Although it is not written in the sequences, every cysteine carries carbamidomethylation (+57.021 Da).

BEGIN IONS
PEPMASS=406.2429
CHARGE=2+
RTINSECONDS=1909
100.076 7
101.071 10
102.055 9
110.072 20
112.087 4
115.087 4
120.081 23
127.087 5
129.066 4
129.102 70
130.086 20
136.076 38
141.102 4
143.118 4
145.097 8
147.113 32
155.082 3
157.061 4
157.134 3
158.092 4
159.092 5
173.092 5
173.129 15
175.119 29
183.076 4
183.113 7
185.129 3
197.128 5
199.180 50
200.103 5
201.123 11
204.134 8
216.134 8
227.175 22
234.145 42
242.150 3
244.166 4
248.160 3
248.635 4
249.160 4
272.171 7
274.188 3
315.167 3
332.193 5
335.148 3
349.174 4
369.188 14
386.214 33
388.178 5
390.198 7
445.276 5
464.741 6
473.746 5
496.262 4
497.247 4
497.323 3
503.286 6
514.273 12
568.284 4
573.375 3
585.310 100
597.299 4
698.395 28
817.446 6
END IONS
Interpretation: ILAQPNR
Confidence in the match: 99%
Error: +0.1 ppm
Matched intensity: 40%
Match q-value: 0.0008
Protein's organism: Mus musculus
Observed mass: 810.471 Da
Stretches of unproven order: P5-N6
Marked peaks: y1+ (175.119); y3+ (386.214); y4+ (514.273); y5+ (585.310); y6+ (698.395); b2+ (227.175); y1-NH3+ (158.092); y3-NH3+ (369.188); y4-H2O+ (496.262); y4-NH3+ (497.247); y5-NH3+ (568.284); a2+ (199.180); imm. Q (101.071); imm. R-NH3 (112.087)
Likely co-fragmented peptide: ATVEDEKLQGK (3+), giving y1+ (147.113); b2+ (173.092); y2+ (204.134); y3+ (332.193); y4+ (445.276); y5+ (573.375); y7+ (817.446)

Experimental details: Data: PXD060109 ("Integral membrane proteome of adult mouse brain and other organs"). The sample originates from Mus musculus. Experimental condition: genotype: wild type; material: intestine; extract: integral membrane fraction (carbonate-extracted); time: adult. Proteolysis: trypsin.